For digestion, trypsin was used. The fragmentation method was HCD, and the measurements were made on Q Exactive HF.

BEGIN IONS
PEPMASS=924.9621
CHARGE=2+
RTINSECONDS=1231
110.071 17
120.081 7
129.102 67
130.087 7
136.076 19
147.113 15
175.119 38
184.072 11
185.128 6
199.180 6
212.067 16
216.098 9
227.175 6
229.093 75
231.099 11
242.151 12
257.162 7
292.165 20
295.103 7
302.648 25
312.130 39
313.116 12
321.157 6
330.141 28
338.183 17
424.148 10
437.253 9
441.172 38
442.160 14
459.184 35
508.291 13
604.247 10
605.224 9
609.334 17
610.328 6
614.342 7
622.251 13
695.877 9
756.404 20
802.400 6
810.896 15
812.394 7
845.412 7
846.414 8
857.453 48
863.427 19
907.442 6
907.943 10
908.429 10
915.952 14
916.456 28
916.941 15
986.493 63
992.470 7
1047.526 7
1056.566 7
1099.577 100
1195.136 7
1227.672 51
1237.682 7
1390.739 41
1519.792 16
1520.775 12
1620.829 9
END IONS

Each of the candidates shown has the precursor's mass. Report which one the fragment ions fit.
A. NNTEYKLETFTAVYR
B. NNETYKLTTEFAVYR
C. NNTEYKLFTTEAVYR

Option: A; peptide: NNTEYKLETFTAVYR.

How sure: confident, 99%
Explained peaks:
  120.081 imm(F)
  136.076 imm(Y)
  175.119 y1
  212.067 b2-NH3
  216.098 internal NT
  229.093 b2
  231.099 internal TE
  292.165 internal YK
  312.130 b3-H2O
  313.116 b3-NH3
  321.157 y2-NH3
  330.141 b3
  338.183 y2
  437.253 y3
  441.172 b4-H2O
  442.160 b4-NH3
  459.184 b4
  508.291 y4
  605.224 b5-NH3
  609.334 y5
  614.342 y10(2+)
  622.251 b5
  695.877 y11(2+)
  756.404 y6
  802.400 y13-NH3(2+)
  845.412 b7-H2O
  846.414 b7-H2O iso1
  857.453 y7
  863.427 b7
  915.952 parent-H2O(2+)
  916.456 parent-NH3(2+)
  986.493 y8
  992.470 b8
  1099.577 y9
  1227.672 y10
  1390.739 y11
  1519.792 y12
  1620.829 y13